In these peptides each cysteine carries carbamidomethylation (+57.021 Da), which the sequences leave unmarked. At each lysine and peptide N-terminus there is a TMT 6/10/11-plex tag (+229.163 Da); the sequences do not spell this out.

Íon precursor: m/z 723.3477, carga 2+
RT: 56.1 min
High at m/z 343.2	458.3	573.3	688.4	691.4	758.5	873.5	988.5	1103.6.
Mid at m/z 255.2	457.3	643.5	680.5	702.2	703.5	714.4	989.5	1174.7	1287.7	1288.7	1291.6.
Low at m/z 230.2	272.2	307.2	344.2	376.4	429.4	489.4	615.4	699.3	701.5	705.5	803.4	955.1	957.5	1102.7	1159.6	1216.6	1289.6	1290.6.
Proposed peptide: GGLWDDDDAPR [almost certain, 99%]
Chemical formula: C59[13C]4H93N16[15N]O22
Theoretical neutral mass: 1444.6786 Da
Precursor mass error: +1.6 ppm
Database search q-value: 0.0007
From protein: DNA polymerase delta catalytic subunit (POLD1, P28340)
Species: Homo sapiens
Neutral mass: 1444.681 Da
Order not shown by the fragments: P10-R11
Matched peaks: b8 at 1103.6 | y3 at 343.2 | b7 at 988.5 | b6 at 873.5 | b5 at 758.5 | y4 at 458.3 | y5 at 573.3 | y6 at 688.4 | b9 at 1174.7 | y8 at 989.5 | prec-H2O++ at 714.4 | b3 at 457.3 | b4 at 643.5 | y2-NH3 at 255.2 | a3 at 429.4 | y2 at 272.2 | y9 at 1102.7 | y7 at 803.4 | y10 at 1159.6 | a4 at 615.4

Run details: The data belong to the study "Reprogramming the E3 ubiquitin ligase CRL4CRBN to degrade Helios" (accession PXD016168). The sample comes from Homo sapiens. Sample details: run type: fraction series; strain: Jurkat; material: cells; health: T-cell acute lymphoblastic leukemia cell line; time: 4 hours; tmt channels: vehicle (DMSO) x3, ALV1 1 µM, ALV2 1 µM; fraction: 16. The peptides come from proteins digested with trypsin. Measured on Orbitrap Fusion Lumos (CID). Expect fragment mass errors of up to 0.5 m/z.